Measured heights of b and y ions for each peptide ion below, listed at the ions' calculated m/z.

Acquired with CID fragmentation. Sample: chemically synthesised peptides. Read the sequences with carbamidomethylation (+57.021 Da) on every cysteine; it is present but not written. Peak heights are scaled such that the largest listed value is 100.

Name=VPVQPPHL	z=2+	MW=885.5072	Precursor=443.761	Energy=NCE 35
m/z	intensity	Annotation
394.23	100	y7++
463.27	23	y4
378.21	21	b7++
690.39	14	y6
424.26	9	b4
197.13	7	b2
591.32	6	y5
296.20	4	b3
755.42	4	b7
787.45	4	y7
269.16	2	y2
345.70	2	y6++
132.10	1	y1
366.21	1	y3
//

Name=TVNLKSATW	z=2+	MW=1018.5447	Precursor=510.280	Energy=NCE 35
m/z	intensity	Annotation
819.44	100	y7
201.12	26	b2
815.46	25	b8
592.31	16	y5
205.10	14	y1
705.39	10	y6
410.22	8	y7++
428.25	8	b4
306.14	7	y2
315.17	7	b3
714.41	6	b7
464.21	5	y4
556.35	3	b5
459.76	2	y8++
408.23	1	b8++
643.38	1	b6
//

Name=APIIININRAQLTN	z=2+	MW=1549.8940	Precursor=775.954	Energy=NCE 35
m/z	intensity	Annotation
659.40	100	b12++
1204.72	91	b11
702.39	89	y6
709.93	70	b13++
1043.56	63	y9
816.43	60	y7
1317.80	59	b12
602.86	51	b11++
1005.62	51	b9
1076.66	49	b10
735.48	45	b7
1156.64	40	y10
929.52	28	y8
508.35	22	b5
347.19	20	y3
395.27	20	b4
622.39	20	b6
1269.73	18	y11
546.29	17	y5
475.25	14	y4
691.91	13	y12++
740.44	12	y13++
849.52	11	b8
282.18	10	b3
234.11	7	y2
503.31	7	b9++
578.83	4	y10++
635.37	4	y11++
538.83	3	b10++
1382.81	3	y12
1418.85	3	b13
522.28	2	y9++
465.26	1	y8++
//

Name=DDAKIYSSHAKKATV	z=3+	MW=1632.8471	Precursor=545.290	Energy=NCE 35
m/z	intensity	Annotation
602.84	100	y11++
666.89	45	y12++
617.40	36	y6
702.40	31	y13++
377.73	19	y7++
509.24	19	b9++
758.89	19	b14++
464.76	17	y9++
708.37	14	b13++
231.06	10	b2
418.27	10	y4
430.19	10	b4
608.80	10	b11++
672.85	10	b12++
219.13	7	y2
421.25	7	y8++
759.92	7	y14++
880.40	7	b8
302.10	5	b3
706.34	5	b6
754.46	5	y7
793.37	5	b7
//

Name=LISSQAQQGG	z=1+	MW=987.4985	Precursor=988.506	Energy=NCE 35
m/z	intensity	Annotation
856.45	100	b8
728.39	94	b7
762.34	83	y8
600.34	36	b6
913.47	32	b9
675.31	25	y7
588.27	12	y6
529.30	10	b5
389.18	9	y4
460.22	9	y5
875.42	2	y9
314.21	1	b3
//

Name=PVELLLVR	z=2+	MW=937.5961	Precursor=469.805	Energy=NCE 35
m/z	intensity	Annotation
742.48	100	y6
613.44	26	y5
197.13	25	b2
500.36	25	y4
387.27	21	y3
326.17	18	b3
439.26	17	b4
274.19	9	y2
552.34	9	b5
841.55	9	y7
665.42	7	b6
175.12	4	y1
421.28	2	y7++
764.49	2	b7
//

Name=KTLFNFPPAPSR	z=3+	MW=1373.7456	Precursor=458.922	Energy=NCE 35
m/z	intensity	Annotation
312.68	100	y6++
527.29	58	y5
751.41	48	b6
424.74	41	b7++
624.35	20	y6
359.20	13	y3
430.24	12	y4
376.21	11	b6++
386.21	7	y7++
604.35	7	b5
443.23	6	y8++
508.78	5	b9++
557.31	4	b10++
264.15	3	y5++
490.30	2	b4
516.77	2	y9++
573.31	2	y10++
623.83	2	y11++
175.12	1	y1
180.11	1	y3++
343.23	1	b3
473.26	1	b8++
771.41	1	y7
//

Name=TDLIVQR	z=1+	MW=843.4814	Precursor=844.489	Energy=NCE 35
m/z	intensity	Annotation
628.41	100	y5
330.17	2	b3
443.25	2	b4
515.33	1	y4
//

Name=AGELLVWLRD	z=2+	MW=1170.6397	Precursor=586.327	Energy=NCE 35
m/z	intensity	Annotation
519.81	100	b9++
688.38	29	y5
484.28	20	b5
882.51	11	b8
403.23	10	y3
769.42	10	b7
801.46	10	y6
290.15	9	y2
371.19	5	b4
550.81	3	y9++
258.11	2	b3
522.30	2	y8++
914.55	2	y7
//

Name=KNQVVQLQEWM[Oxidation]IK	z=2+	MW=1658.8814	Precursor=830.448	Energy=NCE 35
m/z	intensity	Annotation
595.82	100	y9++
1190.62	90	y9
1091.56	75	y8
766.40	45	y12++
593.31	40	y4
963.50	40	y7
1067.58	40	b9
850.41	35	y6
1289.69	35	y10
569.34	30	b5
722.35	30	y5
810.48	30	b7
1531.79	25	y12
938.54	20	b8
1400.70	20	b11
697.40	15	b6
1253.66	15	b10
1417.75	15	y11
407.23	10	y3
470.27	10	b4
700.85	10	b11++
757.40	10	b12++
243.15	5	b2
1513.78	5	b12
//

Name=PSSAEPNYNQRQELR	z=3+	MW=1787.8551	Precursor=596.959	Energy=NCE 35
m/z	intensity	Annotation
802.89	100	y13++
659.34	93	y10++
846.36	71	b8
723.86	22	y11++
759.38	22	y12++
751.34	11	b13++
288.20	9	y2
472.20	9	b5
185.09	3	b2
807.88	3	b14++
343.16	2	b4
351.21	2	y5++
610.81	2	y9++
272.12	1	b3
553.79	1	y8++
829.46	1	y6
//

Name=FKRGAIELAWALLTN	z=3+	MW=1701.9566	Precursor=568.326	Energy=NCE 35
m/z	intensity	Annotation
785.96	100	b14++
735.43	79	b13++
678.89	17	b12++
493.79	11	b9++
234.11	10	y2
458.27	5	b8++
586.83	5	b10++
622.35	4	b11++
347.19	3	y3
401.73	2	b7++
531.31	2	y5
216.64	1	b3++
432.27	1	b3
460.28	1	y4
788.43	1	y7
//